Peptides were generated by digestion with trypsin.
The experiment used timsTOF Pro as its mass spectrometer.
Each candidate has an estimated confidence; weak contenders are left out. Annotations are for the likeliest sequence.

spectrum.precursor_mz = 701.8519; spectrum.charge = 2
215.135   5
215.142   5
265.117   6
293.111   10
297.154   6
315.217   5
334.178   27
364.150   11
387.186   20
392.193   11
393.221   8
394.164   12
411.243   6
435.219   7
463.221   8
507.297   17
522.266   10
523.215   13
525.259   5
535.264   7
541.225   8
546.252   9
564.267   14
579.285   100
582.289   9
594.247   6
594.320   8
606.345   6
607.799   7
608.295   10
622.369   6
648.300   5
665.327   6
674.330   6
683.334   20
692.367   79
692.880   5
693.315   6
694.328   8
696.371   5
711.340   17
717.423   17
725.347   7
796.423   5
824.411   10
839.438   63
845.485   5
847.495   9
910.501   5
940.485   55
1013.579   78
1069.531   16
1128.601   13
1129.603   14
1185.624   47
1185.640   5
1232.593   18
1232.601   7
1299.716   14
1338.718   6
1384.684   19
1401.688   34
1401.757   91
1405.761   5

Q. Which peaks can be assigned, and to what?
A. int YE-CO at 265.117, int YE at 293.111, b3 at 334.178, int AYE at 364.150, y3 at 393.221, b4 at 463.221, y4 at 522.266, y9 2+ at 535.264, int YETF at 541.225, b5-H2O at 546.252, b5 at 564.267, y5 at 579.285, y10-H2O 2+ at 607.799, y10-NH3 2+ at 608.295, a6 at 683.334, y6 at 692.367, b6-H2O at 693.315, b6 at 711.340, a7 at 796.423, b7 at 824.411, y7 at 839.438, y8 at 940.485, y9 at 1069.531, y10 at 1232.593

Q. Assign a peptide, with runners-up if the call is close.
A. VAYETFIGEFAR
Est. probability: 0.99

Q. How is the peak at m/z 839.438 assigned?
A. Peak m/z 839.438 -> y7: the last 7 residues (FIGEFAR), charge 1+.

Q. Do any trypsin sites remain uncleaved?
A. Zero.

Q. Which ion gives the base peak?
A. That peak, m/z 579.285, is y5: the last 5 residues (GEFAR), charge 1+.